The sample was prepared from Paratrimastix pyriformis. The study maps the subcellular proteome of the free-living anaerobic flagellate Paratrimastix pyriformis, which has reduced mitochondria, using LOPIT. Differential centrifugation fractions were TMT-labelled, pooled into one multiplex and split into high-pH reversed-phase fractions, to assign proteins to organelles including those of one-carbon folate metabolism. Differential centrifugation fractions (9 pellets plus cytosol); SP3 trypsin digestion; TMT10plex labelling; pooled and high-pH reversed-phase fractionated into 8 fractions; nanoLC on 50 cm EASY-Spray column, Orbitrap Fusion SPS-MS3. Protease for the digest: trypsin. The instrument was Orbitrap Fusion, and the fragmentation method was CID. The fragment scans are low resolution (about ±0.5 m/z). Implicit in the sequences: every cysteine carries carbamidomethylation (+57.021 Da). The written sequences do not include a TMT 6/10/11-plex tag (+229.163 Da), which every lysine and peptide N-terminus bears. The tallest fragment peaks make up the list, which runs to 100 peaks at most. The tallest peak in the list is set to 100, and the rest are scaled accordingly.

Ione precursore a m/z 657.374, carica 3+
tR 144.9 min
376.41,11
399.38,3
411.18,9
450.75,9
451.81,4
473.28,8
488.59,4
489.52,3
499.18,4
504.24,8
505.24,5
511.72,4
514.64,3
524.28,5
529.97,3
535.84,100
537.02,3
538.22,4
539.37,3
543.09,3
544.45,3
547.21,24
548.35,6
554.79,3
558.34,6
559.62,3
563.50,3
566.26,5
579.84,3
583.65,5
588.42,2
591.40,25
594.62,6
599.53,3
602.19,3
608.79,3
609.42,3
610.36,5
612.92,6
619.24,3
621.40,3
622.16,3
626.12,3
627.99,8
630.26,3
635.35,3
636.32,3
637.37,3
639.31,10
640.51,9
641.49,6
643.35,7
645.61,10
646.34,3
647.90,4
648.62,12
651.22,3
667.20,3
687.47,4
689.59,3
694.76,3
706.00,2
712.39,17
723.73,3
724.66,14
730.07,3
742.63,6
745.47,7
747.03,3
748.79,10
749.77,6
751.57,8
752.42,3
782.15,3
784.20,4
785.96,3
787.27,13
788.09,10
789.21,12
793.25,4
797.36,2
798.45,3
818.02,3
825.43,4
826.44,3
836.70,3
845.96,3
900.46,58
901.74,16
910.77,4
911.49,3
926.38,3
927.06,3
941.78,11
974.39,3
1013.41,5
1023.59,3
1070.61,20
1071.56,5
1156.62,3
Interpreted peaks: 535.84 is y9^2, 900.46 is b7, 591.40 is b10^2, 547.21 is y4, 1070.61 is y9, 712.39 is b12^2 or b5-18, 787.27 is b6, 789.21 is y6, 450.75 is b7^2, 548.35 is y4 13C, 1071.56 is y9 13C
Ranked matches:
1. QPFAGGIPAIEIPQFR, secure, 98%
Modified residues: only the fixed ones
Monoisotopic mass: 1969.0988 Da
Share of listed intensity explained: 41%
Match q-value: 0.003
Source protein: dihydropyrimidine dehydrogenase (NADP(+)) (PAPYR_2780, A0ABQ8UP25)
Residues: 215-230
Observed mass: 1969.100 Da